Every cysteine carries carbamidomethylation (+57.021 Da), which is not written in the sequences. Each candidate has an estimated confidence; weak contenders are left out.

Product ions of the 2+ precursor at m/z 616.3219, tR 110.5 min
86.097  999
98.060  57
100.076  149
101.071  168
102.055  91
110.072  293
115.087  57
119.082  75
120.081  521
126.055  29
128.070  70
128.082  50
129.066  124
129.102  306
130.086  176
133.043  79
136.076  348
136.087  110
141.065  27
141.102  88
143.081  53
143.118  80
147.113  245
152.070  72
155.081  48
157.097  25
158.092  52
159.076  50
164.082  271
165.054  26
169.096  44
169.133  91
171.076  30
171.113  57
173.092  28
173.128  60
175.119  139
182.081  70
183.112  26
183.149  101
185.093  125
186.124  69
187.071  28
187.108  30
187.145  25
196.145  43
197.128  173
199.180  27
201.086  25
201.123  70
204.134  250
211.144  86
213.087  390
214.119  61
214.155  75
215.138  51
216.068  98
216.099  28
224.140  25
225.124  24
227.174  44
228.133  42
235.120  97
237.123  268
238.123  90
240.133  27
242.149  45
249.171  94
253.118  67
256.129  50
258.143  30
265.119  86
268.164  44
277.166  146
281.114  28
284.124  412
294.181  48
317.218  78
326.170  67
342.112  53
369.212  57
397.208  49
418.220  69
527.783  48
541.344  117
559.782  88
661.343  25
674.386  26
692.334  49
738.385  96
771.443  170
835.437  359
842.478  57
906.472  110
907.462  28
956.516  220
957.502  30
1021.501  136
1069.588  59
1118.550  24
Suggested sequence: IPDAPPTM(ox)VFK 99%
Modified residues: oxidation on M8
Chemical formula: C57H90N12O16S
Theoretical neutral mass: 1230.6318 Da
Intensity explained: 40%
Bond coverage: 7 of 10
Source protein: Transgelin (TAGLN, B5FXC3)
Position in protein: 79-89
Measured neutral mass: 1230.629 Da
Assignments:
y1: 147.113
y2: 294.181
y6: 738.385
y7: 835.437
y7^2: 418.220
y8: 906.472
y9: 1021.501
y10: 1118.550
y10^2: 559.782
b2: 211.144
b3: 326.170
b4: 397.208
y1-H2O: 129.102
y1-NH3: 130.086
y6-CH4SO: 674.386
y7-CH4SO: 771.443
y8-CH4SO: 842.478
y9-CH4SO: 957.502
y10-CH4SO^2: 527.783
a2: 183.149
a4: 369.212
int. PDA: 284.124
L/I immonium: 86.097
F immonium: 120.081

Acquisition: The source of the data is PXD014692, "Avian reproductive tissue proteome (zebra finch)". In terms of species, the sample is from Taeniopygia guttata. Conditions of this sample: run type: fraction series; extract: RIPA buffer protein extract, SDS-PAGE in-gel tryptic digest. The digest was prepared with trypsin. Fragmentation was carried out by HCD, with Q Exactive as the instrument.